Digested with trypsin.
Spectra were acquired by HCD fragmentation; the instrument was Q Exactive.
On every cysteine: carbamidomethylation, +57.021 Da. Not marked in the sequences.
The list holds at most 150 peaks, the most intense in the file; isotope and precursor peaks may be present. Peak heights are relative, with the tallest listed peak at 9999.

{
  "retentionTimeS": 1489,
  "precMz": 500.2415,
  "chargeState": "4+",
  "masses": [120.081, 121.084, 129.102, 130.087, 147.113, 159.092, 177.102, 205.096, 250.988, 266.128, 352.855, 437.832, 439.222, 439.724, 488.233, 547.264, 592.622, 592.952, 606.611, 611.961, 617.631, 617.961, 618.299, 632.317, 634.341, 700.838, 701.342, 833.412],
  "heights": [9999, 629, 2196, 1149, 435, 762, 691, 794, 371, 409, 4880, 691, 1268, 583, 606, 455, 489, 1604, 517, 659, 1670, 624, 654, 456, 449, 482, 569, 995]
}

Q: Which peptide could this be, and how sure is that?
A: FGQGAHHGLSEGWKETEK
Estimated probability: 0.99

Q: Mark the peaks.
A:
120.081,Imm-F
121.084,Imm-F 13C
129.102,y1-H2O
130.087,y1-NH3
147.113,y1
159.092,Imm-W
177.102,a2
205.096,b2
439.222,y7^2+
439.724,y7^2+ 13C
488.233,y4-H2O
547.264,y9^2+
617.631,y17^3+
617.961,y17^3+ 13C
618.299,y17^3+ 13C2
632.317,y11^2+
634.341,y5
700.838,y12^2+
701.342,y12^2+ 13C
833.412,y15^2+

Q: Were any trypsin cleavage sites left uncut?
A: 1; cleavage was missed after K14.

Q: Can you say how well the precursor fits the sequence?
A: Calc. m/z 500.2421, error -1.1 ppm.

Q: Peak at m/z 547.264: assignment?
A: The annotation at m/z 547.264 is y9^2+, which stands for the last 9 residues (SEGWKETEK), charge 2+.